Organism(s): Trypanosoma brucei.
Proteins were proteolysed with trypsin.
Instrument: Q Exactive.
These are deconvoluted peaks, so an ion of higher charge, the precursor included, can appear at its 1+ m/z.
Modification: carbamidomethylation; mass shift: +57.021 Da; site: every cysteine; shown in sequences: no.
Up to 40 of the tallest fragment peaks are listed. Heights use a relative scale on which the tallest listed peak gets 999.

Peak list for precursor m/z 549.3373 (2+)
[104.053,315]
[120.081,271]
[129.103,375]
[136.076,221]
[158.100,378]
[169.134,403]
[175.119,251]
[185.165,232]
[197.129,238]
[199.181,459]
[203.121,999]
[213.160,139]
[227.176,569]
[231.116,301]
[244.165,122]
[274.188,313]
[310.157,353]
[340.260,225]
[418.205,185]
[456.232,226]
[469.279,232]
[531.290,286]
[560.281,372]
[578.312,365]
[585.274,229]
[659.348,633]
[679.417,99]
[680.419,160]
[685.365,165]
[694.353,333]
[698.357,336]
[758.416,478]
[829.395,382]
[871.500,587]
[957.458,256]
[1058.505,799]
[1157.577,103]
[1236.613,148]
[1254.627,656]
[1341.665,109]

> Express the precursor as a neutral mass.
Neutral mass = 2 × (m/z − 1.00728) = 1096.660 Da.

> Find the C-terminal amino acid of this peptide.
Arginine, symbol R.

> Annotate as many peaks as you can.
[(175.119, "y1+"), (199.181, "a2+"), (227.176, "b2+"), (274.188, "y2+"), (340.260, "b3+"), (560.281, "y5+"), (659.348, "y6+"), (758.416, "y7+"), (871.500, "y8+")]

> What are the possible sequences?
ILLVVGNDVR
Confidence in the match: 99%

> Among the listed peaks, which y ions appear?
y1, y2, y5, y6, y7 and y8.

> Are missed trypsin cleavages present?
Missed cleavages: none.

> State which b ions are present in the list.
b2 and b3.

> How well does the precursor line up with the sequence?
m/z (calc) = 549.3375; error = -0.4 ppm.